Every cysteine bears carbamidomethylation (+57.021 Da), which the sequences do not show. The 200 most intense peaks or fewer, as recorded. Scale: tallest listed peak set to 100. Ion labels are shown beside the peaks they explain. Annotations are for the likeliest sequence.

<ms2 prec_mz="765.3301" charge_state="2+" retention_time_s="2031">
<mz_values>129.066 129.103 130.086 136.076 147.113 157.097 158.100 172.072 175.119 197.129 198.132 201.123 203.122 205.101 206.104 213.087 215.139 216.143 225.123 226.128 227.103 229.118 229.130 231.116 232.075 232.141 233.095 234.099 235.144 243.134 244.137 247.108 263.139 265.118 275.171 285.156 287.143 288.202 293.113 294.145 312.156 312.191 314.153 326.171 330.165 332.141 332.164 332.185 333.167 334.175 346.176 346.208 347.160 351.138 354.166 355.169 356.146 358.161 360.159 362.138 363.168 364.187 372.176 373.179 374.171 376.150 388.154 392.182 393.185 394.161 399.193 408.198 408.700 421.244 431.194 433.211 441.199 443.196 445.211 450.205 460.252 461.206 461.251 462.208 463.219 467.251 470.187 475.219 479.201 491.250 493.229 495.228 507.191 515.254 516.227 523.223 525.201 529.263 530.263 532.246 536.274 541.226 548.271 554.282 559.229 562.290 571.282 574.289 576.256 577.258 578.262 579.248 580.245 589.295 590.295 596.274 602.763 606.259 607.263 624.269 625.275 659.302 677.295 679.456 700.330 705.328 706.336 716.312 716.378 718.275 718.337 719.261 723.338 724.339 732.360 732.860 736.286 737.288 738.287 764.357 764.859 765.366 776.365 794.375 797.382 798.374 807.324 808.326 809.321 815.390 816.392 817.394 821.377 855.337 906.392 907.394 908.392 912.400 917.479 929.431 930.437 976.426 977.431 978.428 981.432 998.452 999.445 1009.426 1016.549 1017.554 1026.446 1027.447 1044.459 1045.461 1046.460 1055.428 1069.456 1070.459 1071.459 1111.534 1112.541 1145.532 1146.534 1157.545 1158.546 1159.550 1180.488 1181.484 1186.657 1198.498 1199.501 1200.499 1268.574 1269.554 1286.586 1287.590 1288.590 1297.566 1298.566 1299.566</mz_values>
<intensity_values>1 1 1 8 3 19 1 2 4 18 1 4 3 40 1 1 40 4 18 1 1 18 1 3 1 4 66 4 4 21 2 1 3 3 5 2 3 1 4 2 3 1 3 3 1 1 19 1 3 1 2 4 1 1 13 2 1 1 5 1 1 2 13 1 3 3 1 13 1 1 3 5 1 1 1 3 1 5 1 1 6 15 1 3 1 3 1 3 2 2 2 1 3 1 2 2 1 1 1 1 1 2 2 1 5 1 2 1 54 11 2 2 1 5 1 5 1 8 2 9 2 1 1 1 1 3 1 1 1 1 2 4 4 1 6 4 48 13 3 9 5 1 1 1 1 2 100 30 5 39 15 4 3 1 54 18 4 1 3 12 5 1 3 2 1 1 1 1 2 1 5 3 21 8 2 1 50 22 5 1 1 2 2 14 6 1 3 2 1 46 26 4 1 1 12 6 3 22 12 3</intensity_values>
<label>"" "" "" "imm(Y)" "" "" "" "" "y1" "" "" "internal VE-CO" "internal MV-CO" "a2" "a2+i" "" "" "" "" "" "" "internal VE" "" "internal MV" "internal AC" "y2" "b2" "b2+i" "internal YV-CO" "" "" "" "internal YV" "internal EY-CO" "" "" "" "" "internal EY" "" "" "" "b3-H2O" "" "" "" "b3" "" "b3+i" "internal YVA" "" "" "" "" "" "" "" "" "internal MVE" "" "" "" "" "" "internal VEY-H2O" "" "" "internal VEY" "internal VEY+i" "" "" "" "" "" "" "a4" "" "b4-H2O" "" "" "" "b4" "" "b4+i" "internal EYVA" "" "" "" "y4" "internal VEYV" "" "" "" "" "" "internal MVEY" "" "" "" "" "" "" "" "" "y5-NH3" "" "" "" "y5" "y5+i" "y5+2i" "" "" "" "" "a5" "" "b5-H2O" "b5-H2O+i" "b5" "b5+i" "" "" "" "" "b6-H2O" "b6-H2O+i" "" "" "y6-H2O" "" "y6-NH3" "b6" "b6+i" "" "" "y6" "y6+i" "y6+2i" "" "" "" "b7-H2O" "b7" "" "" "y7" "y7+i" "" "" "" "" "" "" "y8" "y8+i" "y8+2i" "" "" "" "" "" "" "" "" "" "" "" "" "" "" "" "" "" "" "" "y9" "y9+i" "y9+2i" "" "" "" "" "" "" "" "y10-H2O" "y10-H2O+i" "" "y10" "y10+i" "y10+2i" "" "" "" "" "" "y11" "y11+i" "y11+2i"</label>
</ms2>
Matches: {"TMVEYVACPSCGR": 0.99}
Modified residues: only the fixed ones | Share of listed intensity explained: 63% | Cleavages seen: 10 of 12 | Source protein: 4-hydroxy-3-methylbut-2-en-1-yl diphosphate synthase (ferredoxin) (ispG, P73672) | Residues: 305-317 | Protein's organism: Synechocystis sp.

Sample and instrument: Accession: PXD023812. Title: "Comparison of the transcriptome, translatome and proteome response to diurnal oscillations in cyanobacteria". The sample material stems from Synechocystis sp. PCC 6803 substr. GT-I. Recorded for this sample: strain: PCC 6803 substrain GT-I; material: cells; medium: BG-11; setting: turbidostat photobioreactor, artificial day-night light regime, 7% CO2. The protease here was trypsin. Instrument = Q Exactive HF; fragmentation = HCD.